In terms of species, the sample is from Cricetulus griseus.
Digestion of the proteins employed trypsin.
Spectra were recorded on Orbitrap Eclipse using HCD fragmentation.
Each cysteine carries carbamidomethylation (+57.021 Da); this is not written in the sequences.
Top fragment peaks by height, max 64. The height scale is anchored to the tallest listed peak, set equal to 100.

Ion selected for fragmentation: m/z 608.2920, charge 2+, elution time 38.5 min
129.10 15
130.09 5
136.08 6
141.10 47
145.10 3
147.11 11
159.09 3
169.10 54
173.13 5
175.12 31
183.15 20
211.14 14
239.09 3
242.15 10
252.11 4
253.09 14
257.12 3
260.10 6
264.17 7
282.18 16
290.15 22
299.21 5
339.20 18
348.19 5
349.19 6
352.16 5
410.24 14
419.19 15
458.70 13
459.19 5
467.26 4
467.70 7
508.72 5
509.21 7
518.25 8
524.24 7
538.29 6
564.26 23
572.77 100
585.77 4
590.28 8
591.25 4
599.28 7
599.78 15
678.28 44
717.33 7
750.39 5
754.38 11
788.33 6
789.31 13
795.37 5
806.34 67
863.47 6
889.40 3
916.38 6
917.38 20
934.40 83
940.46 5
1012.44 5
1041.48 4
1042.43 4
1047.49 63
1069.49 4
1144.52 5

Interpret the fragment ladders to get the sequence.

Precursor at m/z 608.2920 and 2+, hence neutral mass 1214.569 Da.

Series: y; read from: C-terminus; start: water plus a proton (19.018):
y1 175.12: +156.10 = R
y2 290.15: +115.03 = D
y3 419.19: +129.04 = E
y4 518.25: +99.06 = V
y5 678.28: +160.03 = C(+57.02)
y6 806.34: +128.06 = Q
y7 934.40: +128.06 = Q
y8 1047.49: +113.09 = L/I
y9 1144.52: +97.03 = P
What remains between the final y ion and the whole peptide (MH+)? 71.06 = A

The b ladder begins at 1.007 (a proton) and is read from the N-terminus:
b2 169.10: +168.09 = a gap that could be A + P
b3 282.18: +113.08 = L/I
b4 410.24: +128.06 = Q
b5 538.29: +128.05 = Q
b? 1041.48: +503.19 = residues not identified by this step
From the final b ion to the full peptide (MH+, water subtracted): 156.09 = R

It matches APLQQCVEDR, which is 1214.571 Da by calculation. These steps cannot tell L from I.

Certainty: high
Fragment ions: 141.10 [a2] | 169.10 [b2] | 175.12 [y1] | 183.15 [int PL-CO] | 211.14 [int PL] | 242.15 [int LQ] | 257.12 [int QQ] | 260.10 [int CV] | 264.17 [b3-H2O] | 282.18 [b3] | 290.15 [y2] | 339.20 [int PLQ] | 410.24 [b4] | 419.19 [y3] | 458.70 [y7-H2O^2+] | 459.19 [y7-NH3^2+] | 467.26 [int PLQQ] | 467.70 [y7^2+] | 518.25 [y4] | 524.24 [y8^2+] | 538.29 [b5] | 564.26 [y9-NH3^2+] | 572.77 [y9^2+] | 599.28 [prec-H2O^2+] | 599.78 [prec-NH3^2+] | 678.28 [y5] | 788.33 [y6-H2O] | 789.31 [y6-NH3] | 806.34 [y6] | 916.38 [y7-H2O] | 917.38 [y7-NH3] | 934.40 [y7] | 1041.48 [b9] | 1047.49 [y8] | 1144.52 [y9]